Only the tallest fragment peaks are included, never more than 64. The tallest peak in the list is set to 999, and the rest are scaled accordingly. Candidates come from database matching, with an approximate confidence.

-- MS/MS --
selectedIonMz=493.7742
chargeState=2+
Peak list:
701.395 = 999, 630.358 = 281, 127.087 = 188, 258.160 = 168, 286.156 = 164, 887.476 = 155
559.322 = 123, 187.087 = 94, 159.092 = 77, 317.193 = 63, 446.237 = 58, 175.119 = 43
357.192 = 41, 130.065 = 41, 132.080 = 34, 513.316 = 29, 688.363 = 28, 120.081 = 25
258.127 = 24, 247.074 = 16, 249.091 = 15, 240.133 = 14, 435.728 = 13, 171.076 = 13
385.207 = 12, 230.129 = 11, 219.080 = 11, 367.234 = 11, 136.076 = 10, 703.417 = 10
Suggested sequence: VWAALEAAR
Conf.: 99%
Share of listed intensity explained: 79%
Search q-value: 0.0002
Protein: LOW QUALITY PROTEIN: nuclear pore complex protein Nup205 (LOC113493667, A0A7E5VGK5)
Protein positions: 660-668
Taxon: Trichoplusia ni
Measured neutral mass: 985.534 Da
Residues the ladder does not order: none
What each peak is:
m/z 701.395: y7
m/z 630.358: y6
m/z 258.160: a2
m/z 286.156: b2
m/z 887.476: y8
m/z 559.322: y5
m/z 159.092: imm W
m/z 317.193: y3
m/z 446.237: y4
m/z 175.119: y1
m/z 357.192: b3
m/z 435.728: y8-NH3++
m/z 385.207: int(AALE)

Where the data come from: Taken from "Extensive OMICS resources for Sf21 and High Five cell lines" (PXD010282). The study's record names Spodoptera frugiperda and Trichoplusia ni. Conditions of this sample: strain: High Five; material: cells; extract: tryptic peptides, high pH reversed-phase prefractionated; method: MaxQuant Andromeda peak list, HCD FTMS. The proteins were cleaved with trypsin. The peak lists were processed by MaxQuant, which moves fragments of known charge to their 1+ m/z.